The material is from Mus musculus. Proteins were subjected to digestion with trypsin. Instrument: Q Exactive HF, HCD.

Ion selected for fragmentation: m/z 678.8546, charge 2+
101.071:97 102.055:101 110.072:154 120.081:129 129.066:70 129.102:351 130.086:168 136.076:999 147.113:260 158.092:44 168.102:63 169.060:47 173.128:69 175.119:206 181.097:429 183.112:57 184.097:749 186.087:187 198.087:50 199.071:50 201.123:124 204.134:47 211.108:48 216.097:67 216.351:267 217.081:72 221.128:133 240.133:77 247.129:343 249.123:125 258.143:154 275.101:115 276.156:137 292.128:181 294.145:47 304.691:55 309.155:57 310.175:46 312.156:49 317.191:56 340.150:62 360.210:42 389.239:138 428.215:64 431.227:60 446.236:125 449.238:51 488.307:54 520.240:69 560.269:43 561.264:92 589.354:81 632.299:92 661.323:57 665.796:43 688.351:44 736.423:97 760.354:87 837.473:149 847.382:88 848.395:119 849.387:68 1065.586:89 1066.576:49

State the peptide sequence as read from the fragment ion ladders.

For precursor m/z 678.8546 and charge 2+: neutral mass 1355.695 Da.

The y-ion series, read from the C-terminus, with a start of 19.018 (water plus a proton):
y1 147.113: +128.095 = K
y2 276.156: +129.043 = E
y3 389.239: +113.083 = L/I
y4 488.307: +99.068 = V
y5 589.354: +101.047 = T
y6 736.423: +147.069 = F
y7 837.473: +101.050 = T
y? 1065.586: +228.113 = possibly D + L/I, or E + V, or M + P (order not shown)
What is left from the last y ion to MH+: 291.12 = possibly Q + Y (order not shown)

Take a proton (1.007) as the start and read the b series from the N-terminus:
b2 292.128: +291.121 = possibly Q + Y (order not shown)
b? 520.240: +228.112 = possibly D + L/I, or E + V, or M + P (order not shown)

Together the steps give {291.121}{228.112}TFTVLEK, with each open stretch written as its mass. Any L could be I.

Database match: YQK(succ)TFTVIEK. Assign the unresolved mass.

- YQ: calculated 291.122, observed 291.121
- K(succ): calculated 228.111, observed 228.112
The peptide's calculated mass is 1355.697 Da.

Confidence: very strong
Peak identities:
- y1, 147.113
- y2, 276.156
- y3, 389.239
- y4, 488.307
- y5, 589.354
- y6, 736.423
- y7, 837.473
- y8, 1065.586
- b2, 292.128
- b3, 520.240
- y1-H2O, 129.102
- y1-NH3, 130.086
- y2-H2O, 258.143
- b2-NH3, 275.101
- int. TFTV, 449.238
- imm(Q), 101.071
- imm(E), 102.055
- imm(F), 120.081
- imm(Y), 136.076